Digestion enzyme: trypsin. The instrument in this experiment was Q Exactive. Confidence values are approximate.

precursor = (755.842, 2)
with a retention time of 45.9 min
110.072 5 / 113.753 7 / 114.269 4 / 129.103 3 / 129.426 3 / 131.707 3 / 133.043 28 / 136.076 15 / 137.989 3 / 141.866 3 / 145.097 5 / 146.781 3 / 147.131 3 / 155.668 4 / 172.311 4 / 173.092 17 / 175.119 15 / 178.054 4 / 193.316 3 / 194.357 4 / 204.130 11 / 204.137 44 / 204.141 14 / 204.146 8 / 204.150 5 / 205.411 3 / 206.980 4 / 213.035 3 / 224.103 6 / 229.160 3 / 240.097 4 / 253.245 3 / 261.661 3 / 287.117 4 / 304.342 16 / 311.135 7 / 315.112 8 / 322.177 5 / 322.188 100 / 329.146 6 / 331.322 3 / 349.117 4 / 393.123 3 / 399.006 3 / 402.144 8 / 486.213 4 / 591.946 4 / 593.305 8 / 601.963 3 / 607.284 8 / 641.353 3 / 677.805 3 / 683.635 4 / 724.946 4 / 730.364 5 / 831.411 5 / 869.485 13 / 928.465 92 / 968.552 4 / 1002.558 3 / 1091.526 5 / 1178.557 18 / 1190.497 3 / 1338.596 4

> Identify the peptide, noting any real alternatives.
ATC(+57.02)SYPTHGVDFR
Match probability: 99%

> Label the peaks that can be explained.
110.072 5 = immonium H / 113.753 7 = unknown / 114.269 4 = unknown / 129.103 3 = unknown / 129.426 3 = unknown / 131.707 3 = unknown / 133.043 28 = immonium C(cam) / 136.076 15 = immonium Y / 137.989 3 = unknown / 141.866 3 = unknown / 145.097 5 = a2 / 146.781 3 = unknown / 147.131 3 = unknown / 155.668 4 = unknown / 172.311 4 = unknown / 173.092 17 = b2 / 175.119 15 = y1 / 178.054 4 = unknown / 193.316 3 = unknown / 194.357 4 = unknown / 204.130 11 = unknown / 204.137 44 = unknown / 204.141 14 = unknown / 204.146 8 = unknown / 204.150 5 = unknown / 205.411 3 = unknown / 206.980 4 = unknown / 213.035 3 = unknown / 224.103 6 = unknown / 229.160 3 = unknown / 240.097 4 = unknown / 253.245 3 = unknown / 261.661 3 = unknown / 287.117 4 = unknown / 304.342 16 = unknown / 311.135 7 = unknown / 315.112 8 = b3-H2O / 322.177 5 = unknown / 322.188 100 = y2 / 329.146 6 = unknown / 331.322 3 = unknown / 349.117 4 = TC(+57.02)S internal / 393.123 3 = unknown / 399.006 3 = unknown / 402.144 8 = b4-H2O / 486.213 4 = unknown / 591.946 4 = unknown / 593.305 8 = y5 / 601.963 3 = unknown / 607.284 8 = PTHGVD internal / 641.353 3 = unknown / 677.805 3 = unknown / 683.635 4 = unknown / 724.946 4 = unknown / 730.364 5 = y6 / 831.411 5 = y7 / 869.485 13 = unknown / 928.465 92 = y8 / 968.552 4 = unknown / 1002.558 3 = unknown / 1091.526 5 = y9 / 1178.557 18 = y10 / 1190.497 3 = unknown / 1338.596 4 = y11

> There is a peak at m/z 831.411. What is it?
m/z 831.411 is y7: the last 7 residues (THGVDFR), charge 1+.

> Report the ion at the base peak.
That's y2 at m/z 322.188, in other words the last 2 residues (FR), charge 1+.

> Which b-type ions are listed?
b2.

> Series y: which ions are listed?
y1, y2, y5, y6, y7, y8, y9, y10 and y11.